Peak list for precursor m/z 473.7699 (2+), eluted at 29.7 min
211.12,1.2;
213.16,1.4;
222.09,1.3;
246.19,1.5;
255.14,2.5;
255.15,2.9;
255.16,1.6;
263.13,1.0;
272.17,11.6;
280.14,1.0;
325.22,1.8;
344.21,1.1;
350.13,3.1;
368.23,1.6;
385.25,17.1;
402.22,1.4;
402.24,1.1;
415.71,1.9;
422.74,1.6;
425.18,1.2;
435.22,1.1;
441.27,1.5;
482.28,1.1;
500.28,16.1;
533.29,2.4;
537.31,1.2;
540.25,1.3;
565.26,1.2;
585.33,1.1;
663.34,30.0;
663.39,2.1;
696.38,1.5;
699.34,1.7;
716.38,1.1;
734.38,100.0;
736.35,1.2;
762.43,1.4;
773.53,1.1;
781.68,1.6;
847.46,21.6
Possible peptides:
1. VLAYDLPR (prob. 99%)
Mods: none | Molecular formula: C44H71N11O12 | Error: -3.3 ppm | Share of listed intensity explained: 83% | Backbone bonds with an ion: 6 of 7 | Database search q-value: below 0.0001 | From protein: Oxidoreductase (CCNA_01178, A0A0H3C6N8) | Location: 68-75 | Protein's organism: Caulobacter vibrioides | Peptide ends: one end was not made by the enzyme
Fragment matches:
- 213.16: b2+
- 255.14: y2-NH3+
- 272.17: y2+
- 350.13: AYD internal
- 368.23: y3-NH3+
- 385.25: y3+
- 500.28: y4+
- 663.34: y5+
- 734.38: y6+
- 847.46: y7+

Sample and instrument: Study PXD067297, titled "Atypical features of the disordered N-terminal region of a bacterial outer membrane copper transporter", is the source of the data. Taxonomy: Caulobacter vibrioides NA1000. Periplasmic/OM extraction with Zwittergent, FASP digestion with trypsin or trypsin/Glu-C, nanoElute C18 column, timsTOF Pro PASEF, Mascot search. Cleavage enzyme: trypsin. The measurements were made on timsTOF Pro.